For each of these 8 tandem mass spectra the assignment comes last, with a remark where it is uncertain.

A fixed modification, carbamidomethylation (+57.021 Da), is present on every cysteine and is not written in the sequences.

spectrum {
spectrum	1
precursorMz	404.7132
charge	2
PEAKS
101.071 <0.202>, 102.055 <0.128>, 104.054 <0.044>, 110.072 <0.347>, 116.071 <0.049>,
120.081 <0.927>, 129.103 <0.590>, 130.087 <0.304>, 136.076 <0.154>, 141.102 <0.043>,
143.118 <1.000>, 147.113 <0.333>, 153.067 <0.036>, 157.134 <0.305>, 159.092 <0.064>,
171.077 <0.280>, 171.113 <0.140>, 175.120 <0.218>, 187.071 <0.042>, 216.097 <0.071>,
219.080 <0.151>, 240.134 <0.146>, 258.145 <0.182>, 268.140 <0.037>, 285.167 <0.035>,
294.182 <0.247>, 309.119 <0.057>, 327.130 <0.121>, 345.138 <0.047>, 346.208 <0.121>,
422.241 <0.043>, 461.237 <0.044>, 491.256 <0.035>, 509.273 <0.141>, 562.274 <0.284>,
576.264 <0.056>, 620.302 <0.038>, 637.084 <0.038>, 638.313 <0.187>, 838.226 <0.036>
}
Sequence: GLESQFK
Confidence in the match: 0.99
Calculated mass: 807.4127 Da
Precursor error: -1.0 ppm
Measured neutral mass: 807.412 Da
Assigned peaks:
y1 147.113
y2 294.182
y3 422.241
y4 509.273
y5 638.313
b2 171.113
y1-H2O 129.103
y1-NH3 130.087
y5-H2O 620.302
a2 143.118
internal-SQ 216.097
imm. Q 101.071
imm. E 102.055
imm. F 120.081

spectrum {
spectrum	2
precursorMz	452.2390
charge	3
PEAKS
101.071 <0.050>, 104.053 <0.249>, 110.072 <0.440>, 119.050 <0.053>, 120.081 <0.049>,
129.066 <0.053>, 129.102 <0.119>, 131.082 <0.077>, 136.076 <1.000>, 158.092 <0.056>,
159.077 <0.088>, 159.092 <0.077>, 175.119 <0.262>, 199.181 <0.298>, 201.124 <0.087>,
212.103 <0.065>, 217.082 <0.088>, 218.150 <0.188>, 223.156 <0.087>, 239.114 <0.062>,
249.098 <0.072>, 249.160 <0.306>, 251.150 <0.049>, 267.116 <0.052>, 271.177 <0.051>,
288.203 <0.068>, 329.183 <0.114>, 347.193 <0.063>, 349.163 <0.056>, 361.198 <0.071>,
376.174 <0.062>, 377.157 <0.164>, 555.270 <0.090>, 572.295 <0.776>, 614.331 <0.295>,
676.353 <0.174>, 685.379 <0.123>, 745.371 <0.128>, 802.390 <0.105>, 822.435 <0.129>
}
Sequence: YIQQHIPNWR
Confidence in the match: 0.99
Calculated mass: 1353.6942 Da
Precursor error: +0.7 ppm
Measured neutral mass: 1353.695 Da
Assigned peaks:
y1 175.119
y2 361.198
y4 572.295
y5 685.379
y6 822.435
y1-NH3 158.092
y4-NH3 555.270
a2 249.160
internal-PN 212.103
internal-HI-CO 223.156
internal-HI 251.150
imm. Q 101.071
imm. H 110.072
imm. Y 136.076
imm. W 159.092

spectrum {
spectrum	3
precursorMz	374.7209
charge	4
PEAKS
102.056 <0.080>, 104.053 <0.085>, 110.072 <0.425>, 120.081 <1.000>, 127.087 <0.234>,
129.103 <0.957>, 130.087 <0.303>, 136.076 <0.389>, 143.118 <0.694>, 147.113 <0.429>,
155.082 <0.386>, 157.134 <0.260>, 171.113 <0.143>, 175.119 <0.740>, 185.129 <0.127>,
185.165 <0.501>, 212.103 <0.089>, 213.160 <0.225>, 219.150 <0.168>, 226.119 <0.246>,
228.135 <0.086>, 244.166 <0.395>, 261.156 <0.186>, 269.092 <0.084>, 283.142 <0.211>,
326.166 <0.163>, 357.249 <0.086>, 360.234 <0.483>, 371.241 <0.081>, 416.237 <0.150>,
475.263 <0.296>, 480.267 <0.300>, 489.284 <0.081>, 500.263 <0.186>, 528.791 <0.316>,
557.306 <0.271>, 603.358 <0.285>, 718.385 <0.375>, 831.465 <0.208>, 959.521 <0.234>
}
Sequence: VLAVGPGALDKDGKR
Confidence in the match: 0.99
Calculated mass: 1494.8518 Da
Precursor error: +1.8 ppm
Measured neutral mass: 1494.854 Da
Assigned peaks:
y1 175.119
y3 360.234
y4 475.263
y5 603.358
y6 718.385
y7 831.465
y7²⁺ 416.237
y9 959.521
y9²⁺ 480.267
y10²⁺ 528.791
y11²⁺ 557.306
b2 213.160
a2 185.165
internal-GPG 212.103
internal-PGA 226.119
internal-AVG 228.135
internal-GPGA 283.142

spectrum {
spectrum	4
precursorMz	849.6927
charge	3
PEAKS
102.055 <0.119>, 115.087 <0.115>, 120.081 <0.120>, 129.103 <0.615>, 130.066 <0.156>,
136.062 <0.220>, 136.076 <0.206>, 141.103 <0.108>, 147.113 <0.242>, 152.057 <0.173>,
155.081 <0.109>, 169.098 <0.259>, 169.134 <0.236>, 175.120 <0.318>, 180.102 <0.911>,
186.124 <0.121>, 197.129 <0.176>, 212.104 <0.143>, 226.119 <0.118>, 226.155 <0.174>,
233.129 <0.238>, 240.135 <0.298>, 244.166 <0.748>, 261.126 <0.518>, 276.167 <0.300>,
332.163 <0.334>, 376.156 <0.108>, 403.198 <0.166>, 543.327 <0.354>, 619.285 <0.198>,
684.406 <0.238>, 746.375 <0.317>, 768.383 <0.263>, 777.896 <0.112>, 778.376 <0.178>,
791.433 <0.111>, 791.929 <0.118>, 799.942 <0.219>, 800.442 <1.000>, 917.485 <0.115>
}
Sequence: LM(ox)AATQEES(ph)DEEMEDAKPNGKK
Confidence in the match: 0.50
Close rivals: LM(ox)AAT(ph)QEESDEEMEDAKPNGKK (0.10); something unlisted (0.40)
Measured neutral mass: 2546.056 Da
Assigned peaks, taking the likeliest candidate:
y1 147.113
y5 543.327
b2 261.126
b3 332.163
b4 403.198
y1-H2O 129.103
b2-CH4SO 197.129
a2 233.129
imm. E 102.055

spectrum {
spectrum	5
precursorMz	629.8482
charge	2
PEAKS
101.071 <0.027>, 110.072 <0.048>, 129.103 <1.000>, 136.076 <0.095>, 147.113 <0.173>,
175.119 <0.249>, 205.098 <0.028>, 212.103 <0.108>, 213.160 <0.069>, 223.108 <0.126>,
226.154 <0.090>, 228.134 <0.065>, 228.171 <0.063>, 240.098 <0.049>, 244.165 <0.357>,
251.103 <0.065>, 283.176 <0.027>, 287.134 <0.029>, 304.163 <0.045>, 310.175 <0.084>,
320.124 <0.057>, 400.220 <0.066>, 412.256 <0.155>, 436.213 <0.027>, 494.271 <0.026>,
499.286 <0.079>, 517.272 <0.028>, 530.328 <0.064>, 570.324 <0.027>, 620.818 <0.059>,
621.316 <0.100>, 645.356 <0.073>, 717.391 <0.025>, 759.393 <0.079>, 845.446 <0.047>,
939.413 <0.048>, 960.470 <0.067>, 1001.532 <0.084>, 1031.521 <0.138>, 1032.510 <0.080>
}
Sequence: VKADQFASPAPK
Confidence in the match: 0.90
Calculated mass: 1257.6717 Da
Precursor error: +8.0 ppm
Measured neutral mass: 1257.682 Da
Assigned peaks:
y1 147.113
y2 244.165
y4 412.256
y5 499.286
y6 570.324
y7 717.391
y8 845.446
y9 960.470
y10 1031.521
b2 228.171
y1-H2O 129.103
y2-H2O 226.154
imm. Q 101.071

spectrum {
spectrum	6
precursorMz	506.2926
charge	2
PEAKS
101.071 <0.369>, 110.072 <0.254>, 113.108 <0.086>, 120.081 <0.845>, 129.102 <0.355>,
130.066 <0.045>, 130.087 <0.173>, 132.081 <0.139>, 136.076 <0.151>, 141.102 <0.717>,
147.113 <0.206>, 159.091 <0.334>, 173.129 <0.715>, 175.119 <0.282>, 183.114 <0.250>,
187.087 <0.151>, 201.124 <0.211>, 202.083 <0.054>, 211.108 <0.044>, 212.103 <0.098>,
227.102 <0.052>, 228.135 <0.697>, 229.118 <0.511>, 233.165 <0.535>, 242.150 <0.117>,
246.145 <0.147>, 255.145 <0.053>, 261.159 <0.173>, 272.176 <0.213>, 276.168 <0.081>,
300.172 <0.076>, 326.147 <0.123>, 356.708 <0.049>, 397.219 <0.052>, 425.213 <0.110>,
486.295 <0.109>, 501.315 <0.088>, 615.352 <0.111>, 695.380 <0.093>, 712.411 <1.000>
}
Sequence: IWPNNVIR
Confidence in the match: 0.95
Calculated mass: 1010.5661 Da
Precursor error: +4.4 ppm
Measured neutral mass: 1010.571 Da
Assigned peaks:
y1 175.119
y4 501.315
y5 615.352
y6 712.411
y6²⁺ 356.708
b2 300.172
b3 397.219
y6-NH3 695.380
a2 272.176
internal-PNN 326.147
internal-PNNV 425.213
imm. W 159.091

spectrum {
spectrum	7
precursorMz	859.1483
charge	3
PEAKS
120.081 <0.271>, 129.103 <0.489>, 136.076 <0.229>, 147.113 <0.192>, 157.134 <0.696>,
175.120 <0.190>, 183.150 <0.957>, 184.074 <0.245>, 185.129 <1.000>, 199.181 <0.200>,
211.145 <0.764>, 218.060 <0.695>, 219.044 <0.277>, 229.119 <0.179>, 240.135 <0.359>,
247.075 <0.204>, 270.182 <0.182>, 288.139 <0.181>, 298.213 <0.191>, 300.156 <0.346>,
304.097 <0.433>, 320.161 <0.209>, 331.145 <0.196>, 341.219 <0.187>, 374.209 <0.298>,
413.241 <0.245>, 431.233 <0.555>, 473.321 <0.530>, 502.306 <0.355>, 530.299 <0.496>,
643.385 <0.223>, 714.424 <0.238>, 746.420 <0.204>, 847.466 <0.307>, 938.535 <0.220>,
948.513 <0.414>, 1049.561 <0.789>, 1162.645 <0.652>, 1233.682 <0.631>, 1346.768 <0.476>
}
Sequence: LALDMGVPIYGVLALTTTASDKIGR
Confidence in the match: 0.99
Calculated mass: 2574.4091 Da
Precursor error: +5.4 ppm
Measured neutral mass: 2574.423 Da
Assigned peaks:
y1 175.120
y4 473.321
y7 746.420
y8 847.466
y9 948.513
y10 1049.561
y11 1162.645
y12 1233.682
y13 1346.768
y18²⁺ 938.535
b2 185.129
b3 298.213
b4 413.241
a2 157.134
internal-PI-CO 183.150
internal-PI 211.145
internal-LD 229.119
internal-DM 247.075
internal-GVL 270.182
internal-MGV 288.139
internal-ALD 300.156
internal-DMG 304.097
internal-YGV 320.161
internal-GVLA 341.219
internal-PIY 374.209
internal-PIYG 431.233
internal-PIYGV 530.299
internal-PIYGVL 643.385
imm. Y 136.076

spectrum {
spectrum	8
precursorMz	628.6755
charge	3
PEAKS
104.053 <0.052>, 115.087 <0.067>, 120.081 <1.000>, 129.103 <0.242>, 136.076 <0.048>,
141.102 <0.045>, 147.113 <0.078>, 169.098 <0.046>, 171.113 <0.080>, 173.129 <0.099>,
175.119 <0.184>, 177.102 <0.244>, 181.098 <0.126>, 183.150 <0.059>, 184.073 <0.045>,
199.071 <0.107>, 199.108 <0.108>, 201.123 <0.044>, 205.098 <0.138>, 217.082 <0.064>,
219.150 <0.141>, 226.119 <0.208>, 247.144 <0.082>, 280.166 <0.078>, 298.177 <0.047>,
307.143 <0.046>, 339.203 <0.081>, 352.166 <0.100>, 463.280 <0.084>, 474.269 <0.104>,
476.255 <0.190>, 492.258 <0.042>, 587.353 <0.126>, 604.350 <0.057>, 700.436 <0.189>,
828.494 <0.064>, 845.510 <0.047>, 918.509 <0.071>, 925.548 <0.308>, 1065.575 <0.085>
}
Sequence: GFFVAPTVFTNVKPTMK
Confidence in the match: 0.90
Calculated mass: 1883.0015 Da
Precursor error: +1.7 ppm
Measured neutral mass: 1883.005 Da
Assigned peaks:
y1 147.113
y4 476.255
y5 604.350
y8 918.509
y9 1065.575
b2 205.098
b3 352.166
y1-H2O 129.103
y3-H2O²⁺ 181.098
a2 177.102
internal-AP-CO 141.102
internal-AP 169.098
internal-VA 171.113
internal-TV-CO 173.129
internal-PT 199.108
internal-TV 201.123
internal-FV-CO 219.150
internal-FV 247.144
internal-PTV-H2O 280.166
internal-PTV 298.177
imm. M 104.053
imm. F 120.081

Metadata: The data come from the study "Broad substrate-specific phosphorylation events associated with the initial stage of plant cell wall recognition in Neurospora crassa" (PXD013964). The material is from Neurospora crassa. Proteins were subjected to digestion with trypsin. The peptides were measured on Q Exactive.